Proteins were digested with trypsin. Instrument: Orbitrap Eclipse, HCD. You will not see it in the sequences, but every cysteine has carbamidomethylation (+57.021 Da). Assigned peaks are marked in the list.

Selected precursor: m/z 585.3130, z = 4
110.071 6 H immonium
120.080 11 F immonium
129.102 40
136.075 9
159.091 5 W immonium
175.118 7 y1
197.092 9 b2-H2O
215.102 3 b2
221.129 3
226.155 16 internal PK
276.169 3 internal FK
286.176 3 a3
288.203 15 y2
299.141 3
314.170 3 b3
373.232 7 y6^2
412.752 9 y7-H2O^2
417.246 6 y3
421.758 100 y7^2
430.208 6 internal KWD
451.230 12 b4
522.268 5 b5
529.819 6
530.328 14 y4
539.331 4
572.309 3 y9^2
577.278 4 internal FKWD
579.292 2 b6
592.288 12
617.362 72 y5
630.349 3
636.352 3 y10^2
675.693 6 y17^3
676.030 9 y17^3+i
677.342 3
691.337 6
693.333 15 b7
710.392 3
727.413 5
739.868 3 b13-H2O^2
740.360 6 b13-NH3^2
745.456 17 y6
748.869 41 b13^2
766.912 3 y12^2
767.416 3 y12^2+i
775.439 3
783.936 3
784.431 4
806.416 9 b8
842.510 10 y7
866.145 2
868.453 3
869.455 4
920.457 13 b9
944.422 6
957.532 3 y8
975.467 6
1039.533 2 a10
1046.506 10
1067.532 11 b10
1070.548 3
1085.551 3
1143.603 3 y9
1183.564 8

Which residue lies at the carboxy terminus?
Arginine, written R.

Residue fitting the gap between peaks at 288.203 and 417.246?
Observed 129.043, residue mass 129.043, matched to glutamate (E).

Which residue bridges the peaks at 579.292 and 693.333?
The observed gap, 114.041, agrees with the residue mass of asparagine (N), 114.043.

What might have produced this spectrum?
(+42.01)-TAVHAGNINFKWDPKSLEIR
How sure: 99%

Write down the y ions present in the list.
y1, y2, y3, y4, y5, y6, y7, y8, y9, y10, y12 and y17.

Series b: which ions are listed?
b2, b3, b4, b5, b6, b7, b8, b9, b10 and b13.